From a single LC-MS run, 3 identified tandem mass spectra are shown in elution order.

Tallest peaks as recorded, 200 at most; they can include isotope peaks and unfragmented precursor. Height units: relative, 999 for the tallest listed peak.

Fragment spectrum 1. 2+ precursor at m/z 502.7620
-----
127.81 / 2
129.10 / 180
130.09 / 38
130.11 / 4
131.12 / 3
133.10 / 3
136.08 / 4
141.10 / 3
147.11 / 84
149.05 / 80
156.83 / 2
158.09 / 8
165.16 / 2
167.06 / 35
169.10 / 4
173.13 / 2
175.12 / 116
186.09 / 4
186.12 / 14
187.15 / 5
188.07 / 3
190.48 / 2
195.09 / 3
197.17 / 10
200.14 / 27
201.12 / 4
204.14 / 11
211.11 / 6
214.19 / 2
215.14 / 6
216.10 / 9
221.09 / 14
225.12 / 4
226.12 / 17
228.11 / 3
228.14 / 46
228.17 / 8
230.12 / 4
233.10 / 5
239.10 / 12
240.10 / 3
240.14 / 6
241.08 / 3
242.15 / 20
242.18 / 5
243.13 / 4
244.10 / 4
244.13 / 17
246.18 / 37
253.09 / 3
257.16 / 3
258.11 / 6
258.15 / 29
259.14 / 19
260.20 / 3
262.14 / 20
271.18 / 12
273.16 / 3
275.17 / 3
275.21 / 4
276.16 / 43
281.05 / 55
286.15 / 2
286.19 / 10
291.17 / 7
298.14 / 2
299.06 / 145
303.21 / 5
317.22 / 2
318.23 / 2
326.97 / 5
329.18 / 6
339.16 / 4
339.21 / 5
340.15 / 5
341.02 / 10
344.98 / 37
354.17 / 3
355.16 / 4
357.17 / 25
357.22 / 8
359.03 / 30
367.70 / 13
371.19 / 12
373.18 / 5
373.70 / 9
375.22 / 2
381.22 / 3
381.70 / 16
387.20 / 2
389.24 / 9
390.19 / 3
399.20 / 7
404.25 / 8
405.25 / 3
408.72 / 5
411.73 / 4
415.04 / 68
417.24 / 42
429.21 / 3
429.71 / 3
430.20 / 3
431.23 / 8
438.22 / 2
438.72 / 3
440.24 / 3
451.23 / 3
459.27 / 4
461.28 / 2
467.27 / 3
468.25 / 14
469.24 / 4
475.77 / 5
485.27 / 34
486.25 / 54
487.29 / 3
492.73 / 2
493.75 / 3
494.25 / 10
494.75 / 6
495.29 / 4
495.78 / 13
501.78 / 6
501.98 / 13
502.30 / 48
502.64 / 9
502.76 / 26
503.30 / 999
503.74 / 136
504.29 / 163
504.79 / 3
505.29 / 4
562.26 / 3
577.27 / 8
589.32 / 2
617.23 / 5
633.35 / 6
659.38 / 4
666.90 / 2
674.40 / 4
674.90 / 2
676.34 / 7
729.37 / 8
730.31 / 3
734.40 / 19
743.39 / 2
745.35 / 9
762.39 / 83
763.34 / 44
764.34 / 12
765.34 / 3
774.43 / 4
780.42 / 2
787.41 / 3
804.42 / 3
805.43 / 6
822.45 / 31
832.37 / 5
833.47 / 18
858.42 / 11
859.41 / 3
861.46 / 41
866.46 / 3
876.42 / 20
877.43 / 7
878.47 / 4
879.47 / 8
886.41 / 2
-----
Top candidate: KISNYHDK (prob. 90%)
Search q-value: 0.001
Protein: Serpin peptidase inhibitor, clade A (alpha-1 antiproteinase, antitrypsin), member 10b (serpina10b, A0A8C4EM21)
Location: 73-80
Measured neutral mass: 1003.509 Da
Fragment assignments:
mz,ion
129.10,y1-H2O
130.09,y1-NH3
130.11,y1-H2O isotope
136.08,imm(Y)
147.11,y1
214.19,a2
242.18,b2
244.13,y2-H2O
262.14,y2
399.20,y3
429.71,b7²⁺
430.20,y7-NH3²⁺
438.72,y7²⁺
493.75,parent-H2O²⁺
494.25,parent-NH3²⁺
502.76,parent²⁺
562.26,y4
743.39,b6
763.34,y6
764.34,y6 isotope
765.34,y6 2nd isotope
858.42,b7
859.41,y7-NH3
876.42,y7
877.43,y7 isotope

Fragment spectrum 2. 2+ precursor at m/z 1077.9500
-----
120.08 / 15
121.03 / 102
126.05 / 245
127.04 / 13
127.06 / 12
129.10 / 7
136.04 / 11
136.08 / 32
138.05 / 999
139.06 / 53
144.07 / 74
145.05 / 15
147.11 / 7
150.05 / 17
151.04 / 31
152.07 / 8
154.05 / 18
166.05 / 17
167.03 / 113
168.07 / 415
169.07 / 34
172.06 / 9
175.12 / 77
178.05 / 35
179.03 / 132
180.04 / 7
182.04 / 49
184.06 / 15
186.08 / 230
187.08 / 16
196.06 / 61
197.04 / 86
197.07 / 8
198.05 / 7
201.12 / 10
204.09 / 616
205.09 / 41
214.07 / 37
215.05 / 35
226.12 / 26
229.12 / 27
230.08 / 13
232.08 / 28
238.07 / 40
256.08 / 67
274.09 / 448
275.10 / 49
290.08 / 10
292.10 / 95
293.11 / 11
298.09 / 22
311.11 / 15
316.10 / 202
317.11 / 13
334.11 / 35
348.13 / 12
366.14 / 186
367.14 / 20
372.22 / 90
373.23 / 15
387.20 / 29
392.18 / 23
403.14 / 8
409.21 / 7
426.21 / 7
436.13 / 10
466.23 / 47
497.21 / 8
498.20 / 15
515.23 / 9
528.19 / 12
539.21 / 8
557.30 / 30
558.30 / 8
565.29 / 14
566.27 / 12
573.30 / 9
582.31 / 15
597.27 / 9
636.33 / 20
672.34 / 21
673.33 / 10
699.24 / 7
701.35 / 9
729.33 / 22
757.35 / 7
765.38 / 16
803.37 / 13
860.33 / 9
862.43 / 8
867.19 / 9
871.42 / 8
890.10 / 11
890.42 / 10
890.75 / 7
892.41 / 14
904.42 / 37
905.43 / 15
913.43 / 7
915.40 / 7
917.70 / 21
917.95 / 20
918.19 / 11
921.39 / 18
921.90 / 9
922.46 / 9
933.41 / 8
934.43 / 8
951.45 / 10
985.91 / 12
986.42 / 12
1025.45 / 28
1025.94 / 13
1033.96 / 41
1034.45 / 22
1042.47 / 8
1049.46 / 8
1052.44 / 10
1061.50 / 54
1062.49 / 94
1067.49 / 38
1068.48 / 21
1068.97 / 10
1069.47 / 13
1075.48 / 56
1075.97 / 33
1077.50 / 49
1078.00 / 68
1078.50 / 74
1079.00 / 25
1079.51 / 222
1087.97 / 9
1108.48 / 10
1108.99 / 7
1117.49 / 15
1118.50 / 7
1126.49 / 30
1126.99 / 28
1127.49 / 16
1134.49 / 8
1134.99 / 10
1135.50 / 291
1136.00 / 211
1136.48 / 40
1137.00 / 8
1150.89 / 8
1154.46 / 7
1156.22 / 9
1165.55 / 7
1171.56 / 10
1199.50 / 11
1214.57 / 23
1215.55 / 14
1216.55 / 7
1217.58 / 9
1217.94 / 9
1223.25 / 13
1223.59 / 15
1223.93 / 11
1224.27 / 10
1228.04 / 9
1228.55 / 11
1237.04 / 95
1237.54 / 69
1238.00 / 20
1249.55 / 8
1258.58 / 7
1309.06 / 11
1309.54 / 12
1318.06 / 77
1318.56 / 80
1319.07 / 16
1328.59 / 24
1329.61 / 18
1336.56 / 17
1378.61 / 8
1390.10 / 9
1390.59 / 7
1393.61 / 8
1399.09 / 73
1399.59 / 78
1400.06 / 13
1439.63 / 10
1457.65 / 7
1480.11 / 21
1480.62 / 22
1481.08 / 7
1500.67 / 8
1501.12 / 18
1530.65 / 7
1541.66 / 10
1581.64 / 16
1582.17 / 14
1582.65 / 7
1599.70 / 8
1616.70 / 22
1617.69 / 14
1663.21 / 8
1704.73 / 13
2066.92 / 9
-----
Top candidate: VEYM[Oxidation]C[Carbamidomethyl]QNFYTMDGQPQK (prob. 90%)
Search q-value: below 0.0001
Protein: Sushi domain-containing protein (A0A8C4NNZ1)
Location: 1035-1051
Measured neutral mass: 2153.885 Da
Fragment assignments:
mz,ion
120.08,imm(F)
129.10,y1-H2O
136.08,imm(Y)
147.11,y1
201.12,a2
229.12,b2
372.22,y3
373.23,y3 isotope
392.18,b3
539.21,b4
557.30,y5
558.30,y5 isotope
672.34,y6
699.24,b5
803.37,y7
904.42,y8
905.43,y8 isotope
1049.46,y9-H2O
1067.49,y9
1068.48,y9 isotope
1214.57,y10
1328.59,y11
1439.63,y12-NH3
1616.70,y13
1617.69,y13 isotope

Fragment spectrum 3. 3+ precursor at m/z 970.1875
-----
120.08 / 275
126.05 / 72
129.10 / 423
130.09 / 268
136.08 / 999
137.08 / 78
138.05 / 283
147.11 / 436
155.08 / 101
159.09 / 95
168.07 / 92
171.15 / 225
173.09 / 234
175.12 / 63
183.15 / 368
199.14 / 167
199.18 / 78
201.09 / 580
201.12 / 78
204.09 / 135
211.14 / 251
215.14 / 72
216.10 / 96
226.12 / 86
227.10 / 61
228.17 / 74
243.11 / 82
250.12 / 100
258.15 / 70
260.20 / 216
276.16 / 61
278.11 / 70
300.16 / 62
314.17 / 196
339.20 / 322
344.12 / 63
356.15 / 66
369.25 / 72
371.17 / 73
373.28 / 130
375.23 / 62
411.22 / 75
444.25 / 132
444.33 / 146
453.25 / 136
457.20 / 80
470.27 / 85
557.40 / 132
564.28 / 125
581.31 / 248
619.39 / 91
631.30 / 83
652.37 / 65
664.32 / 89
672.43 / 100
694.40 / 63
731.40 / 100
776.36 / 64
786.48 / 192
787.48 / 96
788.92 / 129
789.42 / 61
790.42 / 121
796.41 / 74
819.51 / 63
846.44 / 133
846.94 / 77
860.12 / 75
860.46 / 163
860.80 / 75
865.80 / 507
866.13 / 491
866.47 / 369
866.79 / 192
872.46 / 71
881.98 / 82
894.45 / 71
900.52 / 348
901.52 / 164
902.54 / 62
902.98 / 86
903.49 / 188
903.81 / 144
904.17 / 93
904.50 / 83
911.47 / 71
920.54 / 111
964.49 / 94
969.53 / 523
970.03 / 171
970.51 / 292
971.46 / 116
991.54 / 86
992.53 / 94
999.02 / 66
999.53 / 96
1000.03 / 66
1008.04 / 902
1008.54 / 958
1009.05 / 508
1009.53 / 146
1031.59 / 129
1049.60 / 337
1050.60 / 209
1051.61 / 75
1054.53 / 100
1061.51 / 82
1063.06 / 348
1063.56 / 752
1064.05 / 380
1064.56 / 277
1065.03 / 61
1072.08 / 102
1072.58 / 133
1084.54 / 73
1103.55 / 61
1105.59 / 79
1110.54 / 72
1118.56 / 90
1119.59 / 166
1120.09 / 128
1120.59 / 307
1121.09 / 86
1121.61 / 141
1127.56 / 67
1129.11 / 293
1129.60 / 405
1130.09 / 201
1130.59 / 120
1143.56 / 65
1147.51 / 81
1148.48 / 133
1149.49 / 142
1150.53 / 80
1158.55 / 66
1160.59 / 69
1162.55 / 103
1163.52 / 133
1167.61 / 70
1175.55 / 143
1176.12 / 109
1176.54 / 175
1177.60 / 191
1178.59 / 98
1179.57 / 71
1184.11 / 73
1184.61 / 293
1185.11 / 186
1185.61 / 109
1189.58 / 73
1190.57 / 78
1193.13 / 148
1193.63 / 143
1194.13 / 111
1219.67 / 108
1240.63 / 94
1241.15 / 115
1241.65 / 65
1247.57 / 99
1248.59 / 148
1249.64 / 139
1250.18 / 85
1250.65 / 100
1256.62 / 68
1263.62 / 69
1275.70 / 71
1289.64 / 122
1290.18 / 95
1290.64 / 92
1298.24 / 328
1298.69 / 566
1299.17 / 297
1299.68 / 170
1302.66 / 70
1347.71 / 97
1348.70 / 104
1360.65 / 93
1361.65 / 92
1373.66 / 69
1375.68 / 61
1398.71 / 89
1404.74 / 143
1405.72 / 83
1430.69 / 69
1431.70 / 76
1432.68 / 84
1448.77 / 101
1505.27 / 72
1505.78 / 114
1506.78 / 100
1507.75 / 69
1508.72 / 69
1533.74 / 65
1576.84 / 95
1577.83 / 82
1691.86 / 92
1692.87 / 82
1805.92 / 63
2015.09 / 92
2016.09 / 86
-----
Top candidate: AELPLQNQPLLDQTQVEFIREAVEK (prob. 99%)
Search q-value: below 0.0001
Protein: Cholesteryl ester transfer protein (cetp, A0A8P4K1R6)
Location: 442-466
Measured neutral mass: 2907.541 Da
Fragment assignments:
mz,ion
120.08,imm(F)
129.10,y1-H2O
130.09,y1-NH3
147.11,y1
173.09,a2
201.09,b2
258.15,y2-H2O
276.16,y2
300.16,int EAV
314.17,b3
339.20,int PLQ
371.17,int QNQ
375.23,y3
411.22,b4
453.25,int PLQN
470.27,int IREA
581.31,int PLQNQ
652.37,b6
731.40,y6
788.92,y13²⁺
789.42,y13²⁺ isotope
846.44,y14²⁺
846.94,y14²⁺ isotope
865.80,y22³⁺
866.13,y22³⁺ isotope
866.47,y22³⁺ 2nd isotope
894.45,y15-NH3²⁺
902.98,y15²⁺
903.49,y23³⁺
991.54,b9
999.53,y17-NH3²⁺
1000.03,y17-NH3²⁺ isotope
1008.04,y17²⁺
1008.54,y17²⁺ isotope
1009.05,y17²⁺ 2nd isotope
1063.06,y18-H2O²⁺
1063.56,y18-NH3²⁺
1072.08,y18²⁺
1072.58,y18²⁺ isotope
1120.59,y9
1121.61,y9 isotope
1129.11,y19²⁺
1129.60,y19²⁺ isotope
1167.61,b20²⁺
1184.11,y20-H2O²⁺
1184.61,y20-NH3²⁺
1185.11,y20-NH3²⁺ isotope
1185.61,y20-NH3²⁺ 2nd isotope
1193.13,y20²⁺
1193.63,y20²⁺ isotope
1194.13,y20²⁺ 2nd isotope
1219.67,y10
1241.15,y21-NH3²⁺
1241.65,y21-NH3²⁺ isotope
1347.71,y11
1348.70,y11 isotope
1448.77,y12
1576.84,y13
1577.83,y13 isotope
1691.86,y14
1692.87,y14 isotope
2015.09,y17
2016.09,y17 isotope

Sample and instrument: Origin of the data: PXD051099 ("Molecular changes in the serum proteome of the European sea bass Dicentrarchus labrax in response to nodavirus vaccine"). The sample was prepared from Dicentrarchus labrax. Proteins were cut into peptides with trypsin. Run on Orbitrap Exploris 480.